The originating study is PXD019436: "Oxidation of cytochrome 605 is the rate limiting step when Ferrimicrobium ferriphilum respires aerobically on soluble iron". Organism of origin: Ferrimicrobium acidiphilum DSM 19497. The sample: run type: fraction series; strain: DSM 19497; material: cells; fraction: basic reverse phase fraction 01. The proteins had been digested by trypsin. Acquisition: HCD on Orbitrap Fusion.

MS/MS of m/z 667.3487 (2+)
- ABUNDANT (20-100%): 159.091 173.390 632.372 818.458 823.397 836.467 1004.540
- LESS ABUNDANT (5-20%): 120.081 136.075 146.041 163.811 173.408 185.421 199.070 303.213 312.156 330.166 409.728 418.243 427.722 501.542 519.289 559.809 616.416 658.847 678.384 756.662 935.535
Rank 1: ESLWWLTDRK
Confidence: almost certain
Monoisotopic mass: 1332.6826 Da
Mass error: +0.2 ppm
Share of listed intensity explained: 50%
Bonds covered: 6 of 9
Protein: ATP-binding protein (FEAC_18530, A0A0D8FTV0)
Taxon: Ferrimicrobium acidiphilum
Measured neutral mass: 1332.683 Da
What each peak is:
mz,ion
818.458,y6
632.372,y5
1004.540,y7
159.091,imm W
312.156,b3-18
519.289,y4
330.166,b3
303.213,y2
658.847,parent-17^2+
409.728,y6^2+
418.243,y3
199.070,b2-18